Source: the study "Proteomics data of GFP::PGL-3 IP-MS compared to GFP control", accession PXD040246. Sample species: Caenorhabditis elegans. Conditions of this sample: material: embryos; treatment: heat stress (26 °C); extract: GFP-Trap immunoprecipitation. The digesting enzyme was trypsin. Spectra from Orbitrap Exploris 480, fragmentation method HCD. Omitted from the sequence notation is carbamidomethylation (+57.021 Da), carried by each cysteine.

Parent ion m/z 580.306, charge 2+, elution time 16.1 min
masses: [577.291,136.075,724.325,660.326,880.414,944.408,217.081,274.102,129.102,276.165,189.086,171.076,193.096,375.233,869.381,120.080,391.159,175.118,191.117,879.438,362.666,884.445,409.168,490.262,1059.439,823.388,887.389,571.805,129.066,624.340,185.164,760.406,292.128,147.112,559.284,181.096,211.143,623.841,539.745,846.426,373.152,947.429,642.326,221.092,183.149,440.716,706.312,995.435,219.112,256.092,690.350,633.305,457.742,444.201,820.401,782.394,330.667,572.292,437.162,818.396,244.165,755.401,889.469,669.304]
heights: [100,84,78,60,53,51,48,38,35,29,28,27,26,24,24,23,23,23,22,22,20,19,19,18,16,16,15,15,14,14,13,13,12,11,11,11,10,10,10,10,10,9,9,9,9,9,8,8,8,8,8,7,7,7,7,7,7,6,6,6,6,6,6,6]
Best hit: NREELIETR
How sure: 0.90
Modified residues: none
Monoisotopic mass: 1158.5993 Da
Share of listed intensity explained: 8%
Bonds covered: 6 of 8
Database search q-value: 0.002
Protein: FYVE-type domain-containing protein (rabn-5, Q19088)
Organism: Caenorhabditis elegans
Neutral mass: 1158.597 Da
Order taken from the database: N1-R2, E4-L5
Fragment matches:
* 175.118 = y1
* 276.165 = y2
* 760.406 = y6
* 889.469 = y7
* 642.326 = b5
* 755.401 = b6
* 884.445 = b7